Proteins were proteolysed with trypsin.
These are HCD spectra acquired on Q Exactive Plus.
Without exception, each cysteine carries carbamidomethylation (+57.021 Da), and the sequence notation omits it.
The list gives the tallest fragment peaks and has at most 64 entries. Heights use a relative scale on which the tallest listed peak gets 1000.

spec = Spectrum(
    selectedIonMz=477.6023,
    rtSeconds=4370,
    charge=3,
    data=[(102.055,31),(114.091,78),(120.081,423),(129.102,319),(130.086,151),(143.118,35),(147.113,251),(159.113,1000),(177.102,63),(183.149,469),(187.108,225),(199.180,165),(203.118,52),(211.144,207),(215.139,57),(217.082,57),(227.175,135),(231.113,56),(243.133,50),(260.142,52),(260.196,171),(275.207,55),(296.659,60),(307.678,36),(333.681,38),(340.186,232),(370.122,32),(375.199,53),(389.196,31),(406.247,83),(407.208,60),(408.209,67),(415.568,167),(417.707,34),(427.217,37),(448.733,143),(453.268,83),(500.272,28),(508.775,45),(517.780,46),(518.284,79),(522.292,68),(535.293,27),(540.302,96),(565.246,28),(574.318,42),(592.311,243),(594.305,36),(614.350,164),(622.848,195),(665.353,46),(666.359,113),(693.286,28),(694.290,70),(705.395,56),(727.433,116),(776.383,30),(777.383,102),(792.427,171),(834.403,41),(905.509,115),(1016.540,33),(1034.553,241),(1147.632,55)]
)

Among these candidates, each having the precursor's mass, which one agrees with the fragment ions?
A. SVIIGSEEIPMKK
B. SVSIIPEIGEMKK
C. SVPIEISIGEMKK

Candidate C. Looking at matched b and y ions, we get 5 for A, 9 for B and 15 for C.

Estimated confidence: very strong, 99%
Identified fragments:
102.055  Imm-E
129.102  y1-H2O
130.086  y1-NH3
147.113  y1
159.113  a2
183.149  int PI-CO
187.108  b2
211.144  int PI
215.139  int IE-CO
243.133  int IE
260.142  int MK
275.207  y2
296.659  y5^2+
340.186  int PIE
406.247  y3
415.568  y11^3+
453.268  int PIEI
508.775  y9-H2O^2+
517.780  y9^2+
535.293  y4
540.302  int PIEIS
574.318  y10^2+
592.311  y5
622.848  y11^2+
705.395  y6
792.427  y7
905.509  y8
1016.540  y9-H2O
1034.553  y9
1147.632  y10